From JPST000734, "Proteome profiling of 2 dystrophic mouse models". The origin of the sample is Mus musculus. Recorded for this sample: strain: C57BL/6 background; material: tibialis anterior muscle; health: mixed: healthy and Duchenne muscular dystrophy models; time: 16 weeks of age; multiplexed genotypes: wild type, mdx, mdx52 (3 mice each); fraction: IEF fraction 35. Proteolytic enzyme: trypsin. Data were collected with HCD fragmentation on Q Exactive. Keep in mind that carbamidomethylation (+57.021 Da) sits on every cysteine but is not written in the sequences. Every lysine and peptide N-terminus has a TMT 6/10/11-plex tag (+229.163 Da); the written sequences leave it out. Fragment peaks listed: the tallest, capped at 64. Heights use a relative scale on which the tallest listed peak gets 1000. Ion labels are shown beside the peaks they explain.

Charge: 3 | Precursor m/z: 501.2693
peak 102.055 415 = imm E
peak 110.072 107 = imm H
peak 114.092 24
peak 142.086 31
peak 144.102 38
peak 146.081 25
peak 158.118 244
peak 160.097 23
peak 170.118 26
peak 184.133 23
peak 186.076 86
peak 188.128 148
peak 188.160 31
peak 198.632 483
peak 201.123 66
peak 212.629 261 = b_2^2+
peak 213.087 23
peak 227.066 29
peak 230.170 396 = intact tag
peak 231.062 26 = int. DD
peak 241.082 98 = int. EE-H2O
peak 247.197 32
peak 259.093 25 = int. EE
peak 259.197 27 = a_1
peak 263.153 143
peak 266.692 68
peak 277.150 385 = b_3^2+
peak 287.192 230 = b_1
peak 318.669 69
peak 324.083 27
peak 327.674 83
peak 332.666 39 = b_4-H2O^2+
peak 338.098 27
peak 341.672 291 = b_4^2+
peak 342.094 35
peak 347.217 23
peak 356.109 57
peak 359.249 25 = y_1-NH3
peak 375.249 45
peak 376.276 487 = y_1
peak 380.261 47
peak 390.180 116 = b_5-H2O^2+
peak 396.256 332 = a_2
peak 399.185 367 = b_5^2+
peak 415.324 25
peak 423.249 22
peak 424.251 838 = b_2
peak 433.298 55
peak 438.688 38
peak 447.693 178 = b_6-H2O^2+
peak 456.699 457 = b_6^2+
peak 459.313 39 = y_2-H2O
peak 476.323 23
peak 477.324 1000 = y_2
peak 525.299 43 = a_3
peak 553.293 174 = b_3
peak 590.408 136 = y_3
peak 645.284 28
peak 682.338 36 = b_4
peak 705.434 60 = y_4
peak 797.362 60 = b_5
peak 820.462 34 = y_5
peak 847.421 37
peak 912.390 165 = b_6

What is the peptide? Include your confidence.
GHEEDDITK (confident, 99%)

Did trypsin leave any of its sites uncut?
No, none.

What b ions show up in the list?
b1, b2, b3, b4, b5 and b6.

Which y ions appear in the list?
y1, y2, y3, y4 and y5.